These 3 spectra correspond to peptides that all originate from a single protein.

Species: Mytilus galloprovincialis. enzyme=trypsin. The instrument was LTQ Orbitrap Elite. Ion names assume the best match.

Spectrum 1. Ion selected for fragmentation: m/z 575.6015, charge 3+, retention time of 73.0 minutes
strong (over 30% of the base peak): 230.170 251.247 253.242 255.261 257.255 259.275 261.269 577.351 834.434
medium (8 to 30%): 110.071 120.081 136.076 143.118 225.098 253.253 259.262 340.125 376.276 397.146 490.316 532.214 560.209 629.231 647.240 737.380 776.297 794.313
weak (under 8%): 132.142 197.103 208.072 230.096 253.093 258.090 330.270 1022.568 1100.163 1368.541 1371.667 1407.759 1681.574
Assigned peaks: {"110.071": "imm H", "120.081": "imm F", "136.076": "imm Y", "197.103": "a2", "225.098": "b2", "230.170": "tag ion", "340.125": "b3", "376.276": "y1", "397.146": "b4", "490.316": "y2", "532.214": "a5", "560.209": "b5", "577.351": "y3", "629.231": "b6-H2O", "647.240": "b6", "737.380": "y4", "776.297": "b7-H2O", "794.313": "b7", "834.434": "y5"}
Best hit: SHDGYSFPPC(+57.02)SNK(+229.16)
Probability: 0.99
Next best: none found

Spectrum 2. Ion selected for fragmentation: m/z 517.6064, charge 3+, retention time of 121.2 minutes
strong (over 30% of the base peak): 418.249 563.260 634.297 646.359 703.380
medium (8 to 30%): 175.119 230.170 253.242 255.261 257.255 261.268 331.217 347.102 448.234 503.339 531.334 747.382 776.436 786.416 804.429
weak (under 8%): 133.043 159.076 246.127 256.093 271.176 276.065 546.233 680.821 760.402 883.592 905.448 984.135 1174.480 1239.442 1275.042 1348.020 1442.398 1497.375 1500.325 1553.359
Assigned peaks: {"133.043": "imm C(cam)", "159.076": "int(GT)", "175.119": "y1", "230.170": "tag ion", "271.176": "y2-NH3", "276.065": "int(DC(+57.02))", "331.217": "b1", "347.102": "int(ADC(+57.02))", "418.249": "b2", "448.234": "y3", "503.339": "a3", "531.334": "b3", "546.233": "y4-NH3", "563.260": "y4", "634.297": "y5", "646.359": "b4", "703.380": "b5", "747.382": "y6", "776.436": "a6", "786.416": "b6-H2O", "804.429": "b6", "905.448": "y8"}
Best hit: (+229.16)-TSLN(+0.98)GTLADC(+57.02)IR
Probability: 0.99
Next best: none found

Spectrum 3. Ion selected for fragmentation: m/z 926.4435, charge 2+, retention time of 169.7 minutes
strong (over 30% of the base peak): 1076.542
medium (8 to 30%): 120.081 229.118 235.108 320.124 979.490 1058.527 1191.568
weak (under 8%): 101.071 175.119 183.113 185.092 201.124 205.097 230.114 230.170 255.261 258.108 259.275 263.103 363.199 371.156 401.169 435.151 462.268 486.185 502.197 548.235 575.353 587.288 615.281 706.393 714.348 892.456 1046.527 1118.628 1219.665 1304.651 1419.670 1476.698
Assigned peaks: {"120.081": "imm F", "175.119": "y1", "185.092": "int(PS)", "201.124": "a2", "205.097": "int(FG)", "229.118": "b2", "235.108": "int(DF-CO)", "263.103": "int(DF)", "320.124": "int(DFG)", "363.199": "y3", "371.156": "int(PSGE)", "401.169": "int(GDID)", "435.151": "int(DFGD)", "462.268": "y4", "502.197": "int(PSGEM)", "548.235": "b5", "575.353": "y5", "587.288": "y11-H2O^2", "615.281": "int(PSGEMI)", "706.393": "y6", "892.456": "y8", "979.490": "y9", "1058.527": "y10-H2O", "1076.542": "y10", "1191.568": "y11", "1304.651": "y12", "1419.670": "y13", "1476.698": "y14"}
Best hit: LDFGDIDPSGEMIVSTR
Probability: 0.99
Next best: none found

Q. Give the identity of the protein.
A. Arginine kinase (MGAL_10B039074, A0A8B6G3L2).

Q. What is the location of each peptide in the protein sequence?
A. TSLNGTLADCIR (60-71), LDFGDIDPSGEMIVSTR (124-140), SHDGYSFPPCSNK (146-158).

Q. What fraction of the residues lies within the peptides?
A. That is 42 of 366 residues, so 11%.